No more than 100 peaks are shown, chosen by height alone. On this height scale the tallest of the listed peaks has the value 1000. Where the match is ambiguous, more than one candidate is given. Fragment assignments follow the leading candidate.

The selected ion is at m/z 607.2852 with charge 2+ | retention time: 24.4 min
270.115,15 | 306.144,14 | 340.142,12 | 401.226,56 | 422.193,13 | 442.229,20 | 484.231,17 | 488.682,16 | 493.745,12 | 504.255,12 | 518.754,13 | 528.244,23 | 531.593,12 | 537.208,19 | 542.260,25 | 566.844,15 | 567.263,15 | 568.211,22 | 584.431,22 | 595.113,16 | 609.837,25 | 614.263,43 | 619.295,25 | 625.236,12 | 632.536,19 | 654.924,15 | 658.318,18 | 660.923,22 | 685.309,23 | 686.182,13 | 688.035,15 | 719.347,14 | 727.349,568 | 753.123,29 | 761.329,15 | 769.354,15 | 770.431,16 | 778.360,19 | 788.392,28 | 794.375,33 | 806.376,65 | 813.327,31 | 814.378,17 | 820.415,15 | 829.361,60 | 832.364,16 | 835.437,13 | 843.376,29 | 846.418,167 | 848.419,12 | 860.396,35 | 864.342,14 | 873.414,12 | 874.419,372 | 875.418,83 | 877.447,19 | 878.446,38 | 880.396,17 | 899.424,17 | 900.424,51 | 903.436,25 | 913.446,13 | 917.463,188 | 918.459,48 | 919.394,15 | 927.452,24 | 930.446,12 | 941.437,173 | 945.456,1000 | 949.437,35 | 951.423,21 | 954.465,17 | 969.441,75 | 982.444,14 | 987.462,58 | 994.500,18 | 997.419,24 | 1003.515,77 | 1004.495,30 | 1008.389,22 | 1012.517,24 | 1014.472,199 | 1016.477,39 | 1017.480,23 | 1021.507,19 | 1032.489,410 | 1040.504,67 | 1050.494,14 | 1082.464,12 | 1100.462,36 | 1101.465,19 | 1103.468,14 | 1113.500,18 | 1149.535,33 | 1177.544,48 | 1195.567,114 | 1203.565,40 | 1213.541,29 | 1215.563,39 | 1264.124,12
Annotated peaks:
* 306.14 = int(FAS)
* 340.14 = y3
* 401.23 = b3
* 727.35 = b6
* 813.33 = y7
* 846.42 = a7
* 874.42 = b7
* 875.42 = b7 13C
* 917.46 = a8
* 918.46 = a8 13C
* 927.45 = b8-H2O
* 945.46 = b8
* 951.42 = y8-H2O
* 969.44 = y8
* 1004.50 = a9
* 1014.47 = b9-H2O
* 1032.49 = b9
* 1082.46 = y9-H2O
* 1100.46 = y9
* 1101.47 = y9 13C
* 1213.54 = prec
Suggested sequence: IMRPNDFASY (near certain)
Calculated mass: 1212.5597 Da
Error: -3.2 ppm
Backbone bonds with an ion: 7 of 9
Protein's organism: Homo sapiens
Neutral mass: 1212.556 Da
Order not fixed by the main ion series: P4-D6

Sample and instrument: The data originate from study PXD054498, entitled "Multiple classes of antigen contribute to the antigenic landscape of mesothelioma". Species sampled: Homo sapiens. The study maps the HLA class I immunopeptidome of mesothelioma to find candidate vaccine antigens such as cancer-testis antigens, endogenous retrovirus peptides and modified peptides. This deposit holds four pleural effusion cell samples, one per patient with epithelioid mesothelioma, each analysed once; there is no control group. Sample conditions: material: pleural effusion cells; clinical group: epithelioid malignant pleural mesothelioma; extract: HLA class I peptides (W6/32 immunoprecipitation). Protease: none. The instrument in this experiment was Bruker Daltonics timsTOF series.